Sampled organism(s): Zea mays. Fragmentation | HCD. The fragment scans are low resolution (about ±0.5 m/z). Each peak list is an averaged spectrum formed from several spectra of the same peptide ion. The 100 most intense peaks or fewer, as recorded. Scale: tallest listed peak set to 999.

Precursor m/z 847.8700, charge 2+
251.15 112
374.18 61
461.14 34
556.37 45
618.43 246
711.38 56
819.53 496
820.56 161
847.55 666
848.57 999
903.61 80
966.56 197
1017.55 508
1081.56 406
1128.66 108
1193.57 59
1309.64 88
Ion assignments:
- 819.53: y8
- 1081.56: y10
- 618.43: y6
- 966.56: y9
- 820.56: y8 M+1
- 711.38: b6-H2O
Match: FSSYEDM(+15.99)SNSGTVVR, probability 90%
Elemental formula: C70H107N19O28S
Theoretical neutral mass: 1693.7254 Da
Backbone bonds with an ion: 4 of 14